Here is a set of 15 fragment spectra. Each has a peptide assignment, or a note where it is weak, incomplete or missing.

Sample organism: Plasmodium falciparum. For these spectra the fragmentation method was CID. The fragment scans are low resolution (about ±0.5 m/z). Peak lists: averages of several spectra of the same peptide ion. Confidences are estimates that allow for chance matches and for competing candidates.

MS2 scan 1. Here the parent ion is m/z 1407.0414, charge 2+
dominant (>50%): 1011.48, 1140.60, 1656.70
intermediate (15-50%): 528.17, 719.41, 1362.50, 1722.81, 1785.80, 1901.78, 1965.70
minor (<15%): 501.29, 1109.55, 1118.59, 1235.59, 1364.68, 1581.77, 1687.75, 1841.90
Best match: EGMEVLS(+79.97)SDEEEEEEYEEDNTLK
Assignment confidence: 0.60
Close rivals: EGMEVLSS(+79.97)DEEEEEEYEEDNTLK [0.30]
Identified fragments, assuming the first: 719.41 is y6; 1011.48 is y8; 1140.60 is y9; 1656.70 is y13; 1785.80 is y14; 1965.70 is b16; 528.17 is b5-H2O

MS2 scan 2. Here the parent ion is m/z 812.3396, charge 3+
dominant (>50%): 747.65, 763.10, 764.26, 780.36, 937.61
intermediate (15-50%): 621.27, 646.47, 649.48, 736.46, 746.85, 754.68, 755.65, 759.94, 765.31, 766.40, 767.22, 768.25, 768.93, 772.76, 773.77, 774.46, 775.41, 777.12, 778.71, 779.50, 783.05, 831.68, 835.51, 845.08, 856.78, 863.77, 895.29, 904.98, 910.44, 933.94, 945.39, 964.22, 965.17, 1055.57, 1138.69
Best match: NNS(+79.97)IDMNNSNINNYTNQQTR
Assignment confidence: 0.50
Close rivals: NNSIDMNNS(+79.97)NINNYTNQQTR [0.40]
Identified fragments, assuming the first: 646.47 is y5; 747.65 is y6; 910.44 is y7; 1138.69 is y9; 964.22 is y16^2+; 649.48 is b11^2+; 845.08 is b14^2+; 754.68 is b13-H2O^2+

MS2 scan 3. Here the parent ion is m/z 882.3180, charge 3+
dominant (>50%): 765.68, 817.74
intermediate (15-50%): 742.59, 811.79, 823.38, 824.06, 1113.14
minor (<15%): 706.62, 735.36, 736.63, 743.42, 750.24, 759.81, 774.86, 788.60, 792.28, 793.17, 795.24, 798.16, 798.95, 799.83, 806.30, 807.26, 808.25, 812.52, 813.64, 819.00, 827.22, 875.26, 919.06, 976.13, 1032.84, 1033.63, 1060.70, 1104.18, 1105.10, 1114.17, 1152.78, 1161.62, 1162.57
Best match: S(+79.97)S(+79.97)SC(+57.02)NNSHLSYSSFDNNHGNEK
Assignment confidence: 0.15
Close rivals: S(+79.97)SS(+79.97)C(+57.02)NNSHLSYSSFDNNHGNEK [0.15]; SS(+79.97)S(+79.97)C(+57.02)NNSHLSYSSFDNNHGNEK [0.15]; S(+79.97)SSC(+57.02)NNS(+79.97)HLSYSSFDNNHGNEK [0.10]; anything else [0.45]
Identified fragments, assuming the first: 812.52 is y7; 1161.62 is y10; 806.30 is y14^2+; 742.59 is b12^2+; 813.64 is y7 isotope; 1162.57 is y10 isotope

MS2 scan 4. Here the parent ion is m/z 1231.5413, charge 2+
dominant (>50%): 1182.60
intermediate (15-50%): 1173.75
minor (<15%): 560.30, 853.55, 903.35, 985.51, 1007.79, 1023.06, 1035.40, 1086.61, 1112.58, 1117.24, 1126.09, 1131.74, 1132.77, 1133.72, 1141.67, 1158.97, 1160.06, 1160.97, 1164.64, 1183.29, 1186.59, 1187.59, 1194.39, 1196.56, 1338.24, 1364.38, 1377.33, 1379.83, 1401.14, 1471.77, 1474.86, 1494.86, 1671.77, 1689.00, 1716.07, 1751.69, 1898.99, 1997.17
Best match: (+42.01)-ASTEEVS(+79.97)QERSENSIQVSMTK
Assignment confidence: 0.90
Close rivals: (+42.01)-ASTEEVSQERS(+79.97)ENSIQVSMTK [0.05]
Share of listed intensity explained: 57%
Cleavages seen: 3 of 20
Identified fragments, assuming the first: 1379.83 is y12; 1131.74 is y19^2+; 560.30 is b5; 853.55 is y15-H3PO4^2+; 1126.09 is y20-H3PO4^2+; 985.51 is b9-H3PO4; 1141.67 is b10-H3PO4; 1471.77 is b13-H3PO4; 1671.77 is b15-H3PO4; 1751.69 is b15-H2O; 1898.99 is b17-H3PO4; 1182.60 is p-H3PO4^2+

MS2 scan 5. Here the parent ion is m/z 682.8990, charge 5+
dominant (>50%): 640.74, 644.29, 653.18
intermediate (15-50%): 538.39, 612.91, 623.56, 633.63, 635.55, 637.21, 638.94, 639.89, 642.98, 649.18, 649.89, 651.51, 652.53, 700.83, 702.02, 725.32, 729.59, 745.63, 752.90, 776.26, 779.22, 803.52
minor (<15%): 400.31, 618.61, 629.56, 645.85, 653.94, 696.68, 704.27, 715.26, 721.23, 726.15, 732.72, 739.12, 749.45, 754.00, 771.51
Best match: unassigned

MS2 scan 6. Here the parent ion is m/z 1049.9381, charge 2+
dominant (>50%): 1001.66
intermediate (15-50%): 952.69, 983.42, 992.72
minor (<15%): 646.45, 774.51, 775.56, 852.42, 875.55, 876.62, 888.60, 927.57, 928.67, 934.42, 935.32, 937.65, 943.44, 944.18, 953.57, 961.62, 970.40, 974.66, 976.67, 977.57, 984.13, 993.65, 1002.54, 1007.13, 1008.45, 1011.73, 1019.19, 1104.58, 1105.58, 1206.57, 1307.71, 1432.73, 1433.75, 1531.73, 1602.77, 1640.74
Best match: GAS(+79.97)TTAGS(+79.97)TTGATTGANAVQSK
Assignment confidence: 0.20
Close rivals: GAST(+79.97)TAGS(+79.97)TTGATTGANAVQSK [0.10]; GAS(+79.97)T(+79.97)TAGSTTGATTGANAVQSK [0.10]; GASTT(+79.97)AGS(+79.97)TTGATTGANAVQSK [0.10]; anything else [0.50]
Identified fragments, assuming the first: 646.45 is y6; 774.51 is y8; 875.55 is y9; 976.67 is y10; 1104.58 is y12; 1432.73 is y16-H3PO4; 1105.58 is b12-H2O; 1206.57 is b13-H2O; 1307.71 is b14-H2O; 1433.75 is y16-H3PO4 isotope

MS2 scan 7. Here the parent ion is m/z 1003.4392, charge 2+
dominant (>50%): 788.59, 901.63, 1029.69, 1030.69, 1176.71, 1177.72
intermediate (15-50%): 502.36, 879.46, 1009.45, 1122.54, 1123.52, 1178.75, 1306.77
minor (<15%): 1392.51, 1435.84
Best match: MTGS(+79.97)DEEFEIGDILEIK
Assignment confidence: 0.50
Close rivals: MT(+79.97)GSDEEFEIGDILEIK [0.40]
Identified fragments, assuming the first: 502.36 is y4; 1029.69 is y9; 1176.71 is y10; 879.46 is b8-H3PO4; 1030.69 is y9 isotope; 1177.72 is y10 isotope

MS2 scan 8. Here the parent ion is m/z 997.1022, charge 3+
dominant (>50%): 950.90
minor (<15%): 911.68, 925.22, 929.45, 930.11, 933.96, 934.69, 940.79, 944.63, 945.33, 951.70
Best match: (+42.01)-S(+79.97)DHEM(+15.99)YDNIDAGASQTYPVQAGAIK(+42.01)K
Assignment confidence: 0.15
Close rivals: (+42.01)-SDHEM(+15.99)YDNIDAGAS(+79.97)QTYPVQAGAIK(+42.01)K [0.15]; (+42.01)-SDHEM(+15.99)YDNIDAGASQT(+79.97)YPVQAGAIK(+42.01)K [0.15]; (+42.01)-SDHEM(+15.99)YDNIDAGASQTY(+79.97)PVQAGAIK(+42.01)K [0.10]; anything else [0.45]
Identified fragments, assuming the first: no assignments

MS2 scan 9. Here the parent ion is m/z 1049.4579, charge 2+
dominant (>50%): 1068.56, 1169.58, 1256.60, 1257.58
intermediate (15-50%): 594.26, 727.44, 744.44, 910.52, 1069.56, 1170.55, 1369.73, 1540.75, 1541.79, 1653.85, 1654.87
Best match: NYS(+79.97)LGNLSTGTTSQGSTSSR
Assignment confidence: 0.70
Close rivals: NY(+79.97)SLGNLSTGTTSQGSTSSR [0.20]
Identified fragments, assuming the first: 594.26 is y6; 910.52 is y9; 1068.56 is y11; 1169.58 is y12; 1256.60 is y13; 1369.73 is y14; 1540.75 is y16; 1653.85 is y17; 744.44 is b7-H3PO4; 1069.56 is y11 isotope; 1170.55 is y12 isotope; 1257.58 is y13 isotope; 1541.79 is y16 isotope; 1654.87 is y17 isotope

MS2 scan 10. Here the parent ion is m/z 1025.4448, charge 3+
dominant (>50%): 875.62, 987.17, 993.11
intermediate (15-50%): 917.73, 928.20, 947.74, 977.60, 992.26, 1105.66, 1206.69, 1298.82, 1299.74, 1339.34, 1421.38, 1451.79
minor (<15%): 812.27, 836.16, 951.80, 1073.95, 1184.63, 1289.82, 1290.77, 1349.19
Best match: not identified

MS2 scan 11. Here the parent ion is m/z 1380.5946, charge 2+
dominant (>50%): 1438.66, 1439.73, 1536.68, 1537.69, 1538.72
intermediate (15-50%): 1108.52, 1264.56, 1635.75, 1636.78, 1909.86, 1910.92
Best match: C(+57.02)GSTVITDQYVSGQDNS(+79.97)EHVVQEK
Assignment confidence: 0.40
Close rivals: C(+57.02)GSTVITDQYVS(+79.97)GQDNSEHVVQEK [0.10]; anything else [0.50]
Identified fragments, assuming the first: 1264.56 is y10; 1536.68 is y13; 1635.75 is y14; 1438.66 is y13-H3PO4; 1108.52 is b10-NH3; 1439.73 is y13-H3PO4 isotope; 1537.69 is y13 isotope; 1636.78 is y14 isotope

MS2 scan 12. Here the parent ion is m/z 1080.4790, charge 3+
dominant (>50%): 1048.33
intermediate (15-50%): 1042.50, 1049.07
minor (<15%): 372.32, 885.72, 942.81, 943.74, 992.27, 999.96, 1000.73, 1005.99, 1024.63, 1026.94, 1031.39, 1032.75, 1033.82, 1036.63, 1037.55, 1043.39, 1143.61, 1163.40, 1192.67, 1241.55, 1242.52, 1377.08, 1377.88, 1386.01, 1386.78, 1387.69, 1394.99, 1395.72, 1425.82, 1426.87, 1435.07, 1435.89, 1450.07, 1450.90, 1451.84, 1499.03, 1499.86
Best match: LAEKEENEGEKLGENVNDGAS(+79.97)ENSEDPKK
Assignment confidence: 0.50
Close rivals: LAEKEENEGEKLGENVNDGASENS(+79.97)EDPKK [0.40]
Identified fragments, assuming the first: 372.32 is y3; 1241.55 is y11; 999.96 is b18^2+; 1377.08 is b25^2+; 1435.07 is b26^2+; 1143.61 is y11-H3PO4; 1386.01 is b26-H3PO4^2+; 1242.52 is y11 isotope

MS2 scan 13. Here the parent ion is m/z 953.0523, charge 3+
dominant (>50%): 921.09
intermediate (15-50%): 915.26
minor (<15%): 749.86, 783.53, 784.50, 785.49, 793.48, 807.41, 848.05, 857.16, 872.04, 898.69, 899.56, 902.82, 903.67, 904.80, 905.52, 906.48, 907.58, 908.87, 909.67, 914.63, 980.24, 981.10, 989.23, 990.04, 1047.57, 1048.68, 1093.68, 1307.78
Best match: S(+79.97)DHEM(+15.99)YDNIDAGAS(+79.97)QTYPVQAGAIK
Assignment confidence: 0.35
Close rivals: S(+79.97)DHEM(+15.99)Y(+79.97)DNIDAGASQTYPVQAGAIK [0.10]; SDHEM(+15.99)Y(+79.97)DNIDAGAS(+79.97)QTYPVQAGAIK [0.05]; anything else [0.50]
Identified fragments, assuming the first: 783.53 is y8; 1047.57 is y10; 857.16 is b15-H3PO4^2+; 989.23 is b17-H3PO4^2+; 1048.68 is y10 isotope

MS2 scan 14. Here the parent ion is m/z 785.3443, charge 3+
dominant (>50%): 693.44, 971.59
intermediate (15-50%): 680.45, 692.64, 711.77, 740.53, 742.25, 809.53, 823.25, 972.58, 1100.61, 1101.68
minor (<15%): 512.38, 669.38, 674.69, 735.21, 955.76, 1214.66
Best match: TS(+79.97)SKNNNSIDLEYDPYTGQK
Assignment confidence: 0.15
Close rivals: TSS(+79.97)KNNNSIDLEYDPYTGQK [0.15]; TSSKNNNS(+79.97)IDLEYDPYTGQK [0.15]; T(+79.97)SSKNNNSIDLEYDPYTGQK [0.10]; anything else [0.45]
Identified fragments, assuming the first: 693.44 is y6; 971.59 is y8; 1100.61 is y9; 692.64 is b12^2+; 823.25 is b14-NH3^2+; 972.58 is y8 isotope; 1101.68 is y9 isotope

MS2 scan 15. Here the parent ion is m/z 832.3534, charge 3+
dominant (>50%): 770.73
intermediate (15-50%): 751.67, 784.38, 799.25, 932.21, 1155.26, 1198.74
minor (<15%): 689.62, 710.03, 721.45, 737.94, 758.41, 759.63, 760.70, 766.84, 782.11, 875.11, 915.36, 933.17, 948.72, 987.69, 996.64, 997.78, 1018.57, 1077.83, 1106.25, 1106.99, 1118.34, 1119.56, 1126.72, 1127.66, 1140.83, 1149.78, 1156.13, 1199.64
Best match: VSGPYENSENSNVTS(+79.97)ESEETKK
Assignment confidence: 0.30
Close rivals: VSGPYENSENSNVT(+79.97)SESEETKK [0.25]; VSGPYENSENSNVTSES(+79.97)EETKK [0.20]; VSGPYENSENSNVTSESEET(+79.97)KK [0.10]; anything else [0.15]
Identified fragments, assuming the first: 721.45 is y6; 1118.34 is y9; 710.03 is y12^2+; 875.11 is y15^2+; 932.21 is y16^2+; 996.64 is y17^2+; 1126.72 is y19^2+; 751.67 is y19^3+; 1155.26 is y20^2+; 770.73 is y20^3+; 1198.74 is y21^2+; 1119.56 is y10-H3PO4; 1106.25 is y20-H3PO4^2+; 737.94 is y20-H3PO4^3+; 1149.78 is y21-H3PO4^2+